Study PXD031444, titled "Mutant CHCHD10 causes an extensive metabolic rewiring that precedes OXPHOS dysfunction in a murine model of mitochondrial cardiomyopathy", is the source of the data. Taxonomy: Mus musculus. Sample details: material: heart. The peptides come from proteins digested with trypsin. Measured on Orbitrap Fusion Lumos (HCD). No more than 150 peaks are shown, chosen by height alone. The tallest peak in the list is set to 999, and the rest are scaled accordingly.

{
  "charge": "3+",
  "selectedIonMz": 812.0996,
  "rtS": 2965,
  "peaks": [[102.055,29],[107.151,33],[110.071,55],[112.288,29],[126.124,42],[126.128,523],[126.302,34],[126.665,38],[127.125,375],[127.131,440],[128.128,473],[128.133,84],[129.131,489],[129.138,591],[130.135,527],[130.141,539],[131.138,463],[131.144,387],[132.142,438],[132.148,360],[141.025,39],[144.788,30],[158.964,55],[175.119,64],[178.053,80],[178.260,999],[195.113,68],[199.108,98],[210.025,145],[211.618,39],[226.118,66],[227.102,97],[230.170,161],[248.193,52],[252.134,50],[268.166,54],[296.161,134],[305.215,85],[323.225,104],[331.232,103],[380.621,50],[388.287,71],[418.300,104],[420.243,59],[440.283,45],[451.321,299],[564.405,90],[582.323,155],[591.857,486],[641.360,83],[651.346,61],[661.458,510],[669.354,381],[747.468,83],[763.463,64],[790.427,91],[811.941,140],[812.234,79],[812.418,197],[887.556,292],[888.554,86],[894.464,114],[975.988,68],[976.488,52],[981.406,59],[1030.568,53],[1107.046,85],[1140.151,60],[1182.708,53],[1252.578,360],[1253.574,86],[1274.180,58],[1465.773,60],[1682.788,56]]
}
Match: [+304.2071]-GGYSPQEGGDPPTPEPLK[+304.2071]
Certainty: good
Modified residues: a TMTpro tag on the N-terminus and a TMTpro tag on K18; Monoisotopic mass: 2433.2673 Da; Error: +4.0 ppm; Matched intensity: 72%; Protein match: Caveolae-associated protein 4 (Cavin4, A2AMM0); Protein positions: 322-339; Protein's organism: Mus musculus; Measured neutral mass: 2433.277 Da; Order not shown by the fragments: G1-Y3, P5-Q6, E7-D10, P11-T13, P14-E15
Peak annotations:
- E immonium, 102.055
- tag reporter, 126.124
- tag reporter, 126.128
- tag reporter, 127.125
- tag reporter, 127.131
- tag reporter, 128.128
- tag reporter, 128.133
- tag reporter, 129.131
- tag reporter, 129.138
- tag reporter, 130.135
- tag reporter, 130.141
- tag reporter, 131.138
- tag reporter, 131.144
- tag reporter, 132.142
- tag reporter, 132.148
- internal PP, 195.113
- internal PT, 199.108
- internal PQ, 226.118
- internal PE, 227.102
- internal PPT, 296.161
- intact tag, 305.215
- y3^2+, 331.232
- y1, 451.321
- y2, 564.405
- b3, 582.323
- y8^2+, 591.857
- a4, 641.360
- b4-H2O, 651.346
- y3, 661.458
- b4, 669.354
- y5, 887.556
- y5 isotope, 888.554
- b6, 894.464
- y8, 1182.708
- b10, 1252.578
- b10 isotope, 1253.574